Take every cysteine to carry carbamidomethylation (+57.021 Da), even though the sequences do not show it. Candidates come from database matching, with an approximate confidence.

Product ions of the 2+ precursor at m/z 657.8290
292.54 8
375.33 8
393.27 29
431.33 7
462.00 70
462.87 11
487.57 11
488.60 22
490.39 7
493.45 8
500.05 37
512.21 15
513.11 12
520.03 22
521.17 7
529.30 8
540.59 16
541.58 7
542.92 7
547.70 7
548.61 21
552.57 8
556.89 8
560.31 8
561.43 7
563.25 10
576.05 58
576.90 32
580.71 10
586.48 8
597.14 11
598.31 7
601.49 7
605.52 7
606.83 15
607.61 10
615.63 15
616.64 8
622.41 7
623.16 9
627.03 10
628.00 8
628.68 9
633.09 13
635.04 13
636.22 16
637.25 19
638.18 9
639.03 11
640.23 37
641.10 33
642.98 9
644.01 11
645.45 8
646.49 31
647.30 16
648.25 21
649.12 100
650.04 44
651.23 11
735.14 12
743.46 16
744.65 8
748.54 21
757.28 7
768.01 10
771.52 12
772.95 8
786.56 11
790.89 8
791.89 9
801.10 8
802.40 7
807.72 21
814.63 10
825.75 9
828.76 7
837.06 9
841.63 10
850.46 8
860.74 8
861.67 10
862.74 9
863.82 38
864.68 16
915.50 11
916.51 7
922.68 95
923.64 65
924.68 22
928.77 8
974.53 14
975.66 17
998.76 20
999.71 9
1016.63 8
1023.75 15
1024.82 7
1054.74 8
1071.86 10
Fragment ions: 393.27 b4+ | 462.00 y7++ | 490.39 b5+ | 649.12 p-H2O++ | 922.68 y7+ | 923.64 y7+ 13C
Peptide candidates:
* SGFTPPLNYYR	90%
Chemical formula: C62H87N15O17
Theoretical neutral mass: 1313.6404 Da
Explained intensity: 23%
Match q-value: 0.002
Measured neutral mass: 1313.643 Da
Order taken from the database: S1-T4, P6-R11

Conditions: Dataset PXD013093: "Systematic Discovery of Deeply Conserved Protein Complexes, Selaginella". organism=Selaginella moellendorffii. Conditions of this sample: run type: fraction series; material: green tissue; extract: native protein extract, size exclusion chromatography; fraction: SEC fraction 30. Cleaved with trypsin. Data acquired on Orbitrap Fusion Lumos. Fragment tolerance: 0.5 m/z.